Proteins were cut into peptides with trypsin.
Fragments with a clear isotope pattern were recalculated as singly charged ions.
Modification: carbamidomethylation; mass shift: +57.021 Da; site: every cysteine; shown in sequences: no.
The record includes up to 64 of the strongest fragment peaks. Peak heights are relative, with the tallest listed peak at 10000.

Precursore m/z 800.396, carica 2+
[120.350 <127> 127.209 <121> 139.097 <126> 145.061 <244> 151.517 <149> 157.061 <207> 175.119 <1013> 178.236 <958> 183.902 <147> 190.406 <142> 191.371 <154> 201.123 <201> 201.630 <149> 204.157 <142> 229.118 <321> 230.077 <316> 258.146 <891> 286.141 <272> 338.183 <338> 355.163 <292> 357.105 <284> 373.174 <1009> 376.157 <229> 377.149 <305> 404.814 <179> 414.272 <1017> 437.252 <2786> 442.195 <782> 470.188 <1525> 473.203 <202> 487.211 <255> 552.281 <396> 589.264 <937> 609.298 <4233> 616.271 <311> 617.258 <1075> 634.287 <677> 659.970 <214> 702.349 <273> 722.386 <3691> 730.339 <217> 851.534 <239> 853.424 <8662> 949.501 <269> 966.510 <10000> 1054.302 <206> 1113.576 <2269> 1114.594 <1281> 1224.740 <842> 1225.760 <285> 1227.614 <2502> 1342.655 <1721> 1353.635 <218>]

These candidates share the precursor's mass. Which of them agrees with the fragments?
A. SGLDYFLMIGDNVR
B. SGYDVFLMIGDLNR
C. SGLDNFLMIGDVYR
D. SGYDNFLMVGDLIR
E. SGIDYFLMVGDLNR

(C)

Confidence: very strong, 99%
Ion assignments: 145.061 [b2]; 175.119 [y1]; 201.123 [int. LD-CO]; 229.118 [int. LD]; 230.077 [int. DN]; 258.146 [b3]; 286.141 [int. GLD]; 338.183 [y2]; 355.163 [b4-H2O]; 373.174 [b4]; 377.149 [int. DNF]; 437.252 [y3]; 470.188 [b5-NH3]; 487.211 [b5]; 552.281 [y4]; 609.298 [y5]; 616.271 [b6-H2O]; 617.258 [b6-NH3]; 634.287 [b6]; 722.386 [y6]; 730.339 [b7-NH3]; 853.424 [y7]; 966.510 [y8]; 1113.576 [y9]; 1227.614 [y10]; 1342.655 [y11]